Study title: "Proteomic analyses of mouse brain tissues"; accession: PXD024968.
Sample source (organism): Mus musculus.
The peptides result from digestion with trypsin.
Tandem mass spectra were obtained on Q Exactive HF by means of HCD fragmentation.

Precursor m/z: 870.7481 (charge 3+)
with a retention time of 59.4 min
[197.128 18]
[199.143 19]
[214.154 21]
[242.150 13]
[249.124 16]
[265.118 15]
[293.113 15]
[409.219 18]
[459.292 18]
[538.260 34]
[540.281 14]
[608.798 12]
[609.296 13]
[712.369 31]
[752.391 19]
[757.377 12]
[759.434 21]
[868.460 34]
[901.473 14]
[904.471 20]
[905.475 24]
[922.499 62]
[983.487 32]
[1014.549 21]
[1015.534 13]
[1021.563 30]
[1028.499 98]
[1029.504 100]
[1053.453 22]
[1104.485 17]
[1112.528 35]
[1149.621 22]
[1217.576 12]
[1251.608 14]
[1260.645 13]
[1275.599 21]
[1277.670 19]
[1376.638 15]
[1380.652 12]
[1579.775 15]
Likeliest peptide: QLENSEKYEITYEDGVATMYVK
Estimated probability: 90%
Competing matches: -
Mods: none; Calculated mass: 2609.2207 Da; Mass error: +0.7 ppm; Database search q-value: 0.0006; Source protein: Titin (Ttn, A2ASS6); Protein's organism: Mus musculus; Measured neutral mass: 2609.222 Da; Residues the ladder does not order: Q1-L2, E3-I10, G15-V16, A17-T18, M19-K22
Assigned peaks: y4 = 540.281; y6 = 712.369; y8 = 868.460; y9 = 983.487; y10 = 1112.528; y11 = 1275.599; y12 = 1376.638; b2 = 242.150; b9-NH3 = 1104.485; b10-NH3 = 1217.576; b10-H2O++ = 608.798; a2 = 214.154; b10-H2O++ isotope = 609.296